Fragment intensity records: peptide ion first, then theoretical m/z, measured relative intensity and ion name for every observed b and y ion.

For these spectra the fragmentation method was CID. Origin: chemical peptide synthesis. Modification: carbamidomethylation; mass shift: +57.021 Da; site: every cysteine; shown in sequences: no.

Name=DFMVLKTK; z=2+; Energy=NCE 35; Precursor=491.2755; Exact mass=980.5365
m/z (Th)	norm. int. [%]	annotation
147.113	1	y1
245.173	1	y4²⁺
248.160	20	y2
263.103	49	b2
294.708	1	y5²⁺
360.228	21	y6²⁺
376.255	19	y3
394.143	47	b3
418.223	1	b7²⁺
433.762	100	y7²⁺
493.212	1	b4
588.408	84	y5
606.296	11	b5
719.448	100	y6
734.391	1	b6
835.438	8	b7
866.517	1	y7
END

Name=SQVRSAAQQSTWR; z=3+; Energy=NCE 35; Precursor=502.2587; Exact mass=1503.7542
m/z (Th)	norm. int. [%]	annotation
175.119	3	y1
181.103	3	y2²⁺
216.098	21	b2
231.627	1	y3²⁺
236.137	1	b4²⁺
275.143	1	y4²⁺
315.166	10	b3
315.172	10	b6²⁺
339.172	10	y5²⁺
350.690	14	b7²⁺
361.198	10	y2
403.201	14	y6²⁺
414.720	49	b8²⁺
438.720	7	y7²⁺
462.246	27	y3
471.267	9	b4
474.238	1	y8²⁺
478.749	85	b9²⁺
517.754	1	y9²⁺
522.265	31	b10²⁺
549.278	68	y4
558.299	1	b5
572.789	3	b11²⁺
595.805	19	y10²⁺
629.337	11	b6
645.339	100	y11²⁺
665.829	4	b12²⁺
677.337	55	y5
700.374	22	b7
709.368	1	y12²⁺
805.395	6	y6
828.432	14	b8
876.432	3	y7
947.469	1	y8
956.491	1	b9
1034.501	1	y9
1043.523	1	b10
END

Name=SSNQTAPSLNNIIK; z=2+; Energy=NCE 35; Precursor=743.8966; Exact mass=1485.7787
m/z (Th)	norm. int. [%]	annotation
260.197	1	y2
289.114	1	b3
373.281	1	y3
401.245	1	y7²⁺
417.173	3	b4
485.290	1	y9²⁺
487.324	2	y4
518.221	7	b5
589.258	22	b6
599.843	1	y11²⁺
601.367	5	y5
656.865	4	y12²⁺
686.310	1	b7
700.381	1	y13²⁺
714.451	1	y6
773.342	1	b8
801.483	1	y7
886.427	2	b9
898.536	100	y8
969.573	21	y9
1000.469	1	b10
1070.620	12	y10
1114.512	1	b11
1198.679	1	y11
1227.596	2	b12
1312.722	1	y12
1340.680	3	b13
END

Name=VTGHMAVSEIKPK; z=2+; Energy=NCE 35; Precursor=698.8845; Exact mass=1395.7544
m/z (Th)	norm. int. [%]	annotation
201.123	2	b2
244.166	63	y2
258.145	9	b3
299.144	3	b6²⁺
351.213	11	y6²⁺
372.261	32	y3
392.195	4	b8²⁺
395.204	35	b4
436.266	10	y8²⁺
485.345	49	y4
513.258	21	b10²⁺
526.244	45	b5
570.316	69	y10²⁺
577.305	8	b11²⁺
597.281	86	b6
598.826	67	y11²⁺
614.387	46	y5
625.832	35	b12²⁺
649.350	67	y12²⁺
783.382	21	b8
800.488	47	y7
871.525	84	y8
912.424	55	b9
1002.565	81	y9
1025.508	100	b10
1139.624	15	y10
1153.603	73	b11
1196.646	10	y11
1250.656	9	b12
1297.693	1	y12
END